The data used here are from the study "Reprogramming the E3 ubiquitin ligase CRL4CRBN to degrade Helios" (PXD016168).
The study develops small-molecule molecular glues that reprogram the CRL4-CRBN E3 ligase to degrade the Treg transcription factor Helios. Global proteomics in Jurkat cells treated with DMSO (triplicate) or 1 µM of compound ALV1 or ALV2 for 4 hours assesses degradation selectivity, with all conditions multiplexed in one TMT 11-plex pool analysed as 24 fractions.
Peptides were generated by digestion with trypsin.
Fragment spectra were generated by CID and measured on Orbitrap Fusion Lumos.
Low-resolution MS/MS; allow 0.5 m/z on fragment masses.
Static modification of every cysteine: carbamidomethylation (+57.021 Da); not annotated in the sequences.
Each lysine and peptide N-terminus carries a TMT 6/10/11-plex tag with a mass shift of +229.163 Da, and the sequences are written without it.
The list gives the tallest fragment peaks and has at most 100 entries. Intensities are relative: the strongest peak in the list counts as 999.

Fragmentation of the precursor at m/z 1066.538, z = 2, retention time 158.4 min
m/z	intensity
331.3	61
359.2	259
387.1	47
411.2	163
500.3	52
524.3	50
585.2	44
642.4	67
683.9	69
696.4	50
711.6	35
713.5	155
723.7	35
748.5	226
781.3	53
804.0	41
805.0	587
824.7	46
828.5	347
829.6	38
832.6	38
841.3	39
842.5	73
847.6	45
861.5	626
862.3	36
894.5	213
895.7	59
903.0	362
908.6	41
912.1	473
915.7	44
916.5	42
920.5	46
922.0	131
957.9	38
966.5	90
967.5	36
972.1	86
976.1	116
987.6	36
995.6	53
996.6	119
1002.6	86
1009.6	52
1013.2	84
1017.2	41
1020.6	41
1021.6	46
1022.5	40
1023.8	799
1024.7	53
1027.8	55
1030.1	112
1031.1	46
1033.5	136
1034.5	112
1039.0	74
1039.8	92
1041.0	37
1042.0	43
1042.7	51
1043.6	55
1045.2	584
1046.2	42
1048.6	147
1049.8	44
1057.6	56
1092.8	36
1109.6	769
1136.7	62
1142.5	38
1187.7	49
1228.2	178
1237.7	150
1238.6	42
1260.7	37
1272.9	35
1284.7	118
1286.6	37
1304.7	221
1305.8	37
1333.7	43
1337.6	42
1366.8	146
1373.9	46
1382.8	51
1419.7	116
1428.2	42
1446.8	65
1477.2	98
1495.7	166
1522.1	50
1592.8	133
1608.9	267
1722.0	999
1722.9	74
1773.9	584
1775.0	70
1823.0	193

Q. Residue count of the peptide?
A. The peptide has 17 residues.

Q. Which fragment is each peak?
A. 331.3 [a1], 359.2 [b1], 411.2 [y3], 524.3 [y4], 642.4 [b4], 696.4 [b5-NH3], 713.5 [b5], 748.5 [y6-H2O], 828.5 [b6], 829.6 [b6 isotope], 996.6 [b8], 1023.8 [y8], 1024.7 [y8 isotope], 1057.6 [prec-H2O^2+], 1109.6 [b9], 1136.7 [y9], 1237.7 [b10], 1238.6 [b10 isotope], 1286.6 [y11-H2O], 1304.7 [y11], 1305.8 [y11 isotope], 1366.8 [b11], 1419.7 [y12], 1495.7 [b12], 1608.9 [b13], 1722.0 [b14], 1722.9 [b14 isotope], 1773.9 [y16], 1775.0 [y16 isotope], 1823.0 [b15]

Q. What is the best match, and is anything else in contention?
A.
- EPGEADPAIQEELITQY (high, 99%)

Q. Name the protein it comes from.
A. Tubulin-specific chaperone D (TBCD, Q9BTW9), residues 744 to 760.

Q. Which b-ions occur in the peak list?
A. b1, b4, b5, b6, b8, b9, b10, b11, b12, b13, b14 and b15.

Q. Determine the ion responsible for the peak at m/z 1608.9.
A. m/z 1608.9 corresponds to b13, i.e. the first 13 residues (EPGEADPAIQEEL), charge 1+.

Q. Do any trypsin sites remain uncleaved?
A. Missed sites: 0.